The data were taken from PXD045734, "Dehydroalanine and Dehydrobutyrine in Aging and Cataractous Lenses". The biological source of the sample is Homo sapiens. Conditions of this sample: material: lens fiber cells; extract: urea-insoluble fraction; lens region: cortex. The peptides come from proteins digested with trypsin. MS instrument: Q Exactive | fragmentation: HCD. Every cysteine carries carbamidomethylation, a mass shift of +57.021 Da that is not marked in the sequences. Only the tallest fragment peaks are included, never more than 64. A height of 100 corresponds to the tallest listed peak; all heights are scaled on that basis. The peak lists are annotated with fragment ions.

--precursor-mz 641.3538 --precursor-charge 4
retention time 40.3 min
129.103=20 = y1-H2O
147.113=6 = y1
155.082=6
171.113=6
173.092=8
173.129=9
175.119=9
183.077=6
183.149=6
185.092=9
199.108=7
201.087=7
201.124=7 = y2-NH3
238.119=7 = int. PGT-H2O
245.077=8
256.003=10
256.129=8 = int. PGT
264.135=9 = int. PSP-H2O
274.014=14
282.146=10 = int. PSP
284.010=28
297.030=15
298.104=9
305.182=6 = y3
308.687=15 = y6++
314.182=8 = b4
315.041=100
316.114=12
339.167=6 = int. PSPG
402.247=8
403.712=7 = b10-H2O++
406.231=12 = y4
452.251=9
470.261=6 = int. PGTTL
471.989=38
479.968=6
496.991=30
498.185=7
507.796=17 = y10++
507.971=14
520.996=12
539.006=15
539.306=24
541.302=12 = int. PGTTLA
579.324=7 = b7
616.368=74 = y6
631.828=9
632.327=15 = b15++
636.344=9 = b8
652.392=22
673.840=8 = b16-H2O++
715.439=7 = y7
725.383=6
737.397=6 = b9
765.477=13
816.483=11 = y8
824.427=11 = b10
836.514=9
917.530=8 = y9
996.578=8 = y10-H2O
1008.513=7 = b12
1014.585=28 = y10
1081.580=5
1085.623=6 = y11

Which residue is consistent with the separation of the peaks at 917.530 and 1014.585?
Measured gap 97.055 versus residue mass 97.053: a match to proline (P).

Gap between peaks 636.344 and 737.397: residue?
Gap 101.053: threonine (T), residue mass 101.048.

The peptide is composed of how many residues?
Residues: 28.

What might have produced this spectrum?
- GKGAPPAGTSPSPGTTLAPTTVPITSAK - 99%

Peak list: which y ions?
y1, y3, y4, y6, y7, y8, y9, y10 and y11.

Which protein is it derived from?
Beta-crystallin B1 (CRYBB1, P53674), residues 23 to 50.

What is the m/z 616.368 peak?
At m/z 616.368 the ion is y6, which denotes the last 6 residues (PITSAK), charge 1+.

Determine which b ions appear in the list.
b4, b7, b8, b9, b10, b12 and b15.